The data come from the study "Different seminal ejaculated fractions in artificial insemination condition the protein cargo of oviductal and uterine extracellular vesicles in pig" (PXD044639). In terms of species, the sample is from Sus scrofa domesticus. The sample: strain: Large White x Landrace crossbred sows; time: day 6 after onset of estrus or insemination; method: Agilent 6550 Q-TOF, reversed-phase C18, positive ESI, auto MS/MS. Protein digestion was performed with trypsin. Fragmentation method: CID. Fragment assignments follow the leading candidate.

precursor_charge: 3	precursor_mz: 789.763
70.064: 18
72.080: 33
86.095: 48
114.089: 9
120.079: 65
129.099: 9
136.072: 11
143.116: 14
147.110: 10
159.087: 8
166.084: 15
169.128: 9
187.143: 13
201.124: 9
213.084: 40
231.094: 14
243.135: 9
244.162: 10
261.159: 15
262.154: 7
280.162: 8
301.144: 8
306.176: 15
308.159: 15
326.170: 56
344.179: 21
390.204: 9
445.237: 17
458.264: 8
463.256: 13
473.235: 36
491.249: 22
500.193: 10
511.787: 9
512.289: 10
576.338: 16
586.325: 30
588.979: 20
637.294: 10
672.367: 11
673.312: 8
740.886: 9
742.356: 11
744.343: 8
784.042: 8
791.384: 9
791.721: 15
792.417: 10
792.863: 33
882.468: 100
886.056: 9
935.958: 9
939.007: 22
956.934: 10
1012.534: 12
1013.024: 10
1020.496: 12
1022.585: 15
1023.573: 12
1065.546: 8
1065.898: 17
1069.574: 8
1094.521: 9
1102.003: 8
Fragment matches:
- y16++, 882.468
- imm F, 120.079
- b3-H2O, 326.170
- imm L/I, 86.095
- b2-H2O, 213.084
- b4-H2O, 473.235
- imm V, 72.080
- b5-H2O, 586.325
- y17++, 939.007
- b4, 491.249
- b3, 344.179
- imm P, 70.064
- LF internal, 261.159
- y9, 1022.585
- b2, 231.094
- y8++, 463.256
- y18++, 1012.534
- y6, 672.367
- y1, 147.110
- y9++ M+1, 512.289
- y2, 244.162
- y13++, 740.886
- y9++, 511.787
Possible sequences:
1. ETLFLPVSTEEVPPRPPSFPK (90%)
Chemical formula: C111H171N25O32; Theoretical neutral mass: 2366.2522 Da; Explained intensity: 57%; Backbone bonds with an ion: 10 of 20; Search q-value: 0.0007; Protein match: Solute carrier family 15 member 2 (SLC15A2, A0A4X1TBF2); Position in protein: 22-42; Protein's organism: Sus scrofa; Observed mass: 2366.267 Da